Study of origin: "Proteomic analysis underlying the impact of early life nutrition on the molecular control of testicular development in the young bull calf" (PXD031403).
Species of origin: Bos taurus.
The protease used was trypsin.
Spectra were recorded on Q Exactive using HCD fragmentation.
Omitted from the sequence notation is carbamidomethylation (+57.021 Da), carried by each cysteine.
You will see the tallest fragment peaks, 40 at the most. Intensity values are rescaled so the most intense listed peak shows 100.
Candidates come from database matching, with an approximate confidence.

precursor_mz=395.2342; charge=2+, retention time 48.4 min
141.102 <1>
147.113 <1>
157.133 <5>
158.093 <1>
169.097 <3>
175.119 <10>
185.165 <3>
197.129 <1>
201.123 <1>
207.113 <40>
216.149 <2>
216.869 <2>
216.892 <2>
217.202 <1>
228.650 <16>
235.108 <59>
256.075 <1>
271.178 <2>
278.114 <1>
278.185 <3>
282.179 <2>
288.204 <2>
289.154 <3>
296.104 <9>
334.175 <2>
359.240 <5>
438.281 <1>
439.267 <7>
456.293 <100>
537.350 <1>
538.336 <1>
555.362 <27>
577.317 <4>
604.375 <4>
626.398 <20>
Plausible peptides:
1) YAVPALR	0.99
Modifications: none
Chemical formula: C37H60N10O9
Precursor mass error: -0.8 ppm
Explained intensity: 88%
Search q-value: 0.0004
Taxon: Bos taurus
Peak labels:
| m/z | ion |
|---|---|
| 141.102 | int. PA-28 |
| 158.093 | y1-17 |
| 169.097 | int. PA |
| 175.119 | y1 |
| 197.129 | int. VP |
| 207.113 | a2 |
| 228.650 | y4(2+) |
| 235.108 | b2 |
| 271.178 | y2-17 |
| 278.185 | y5(2+) |
| 282.179 | int. PAL |
| 288.204 | y2 |
| 334.175 | b3 |
| 359.240 | y3 |
| 438.281 | y4-18 |
| 439.267 | y4-17 |
| 456.293 | y4 |
| 538.336 | y5-17 |
| 555.362 | y5 |
| 626.398 | y6 |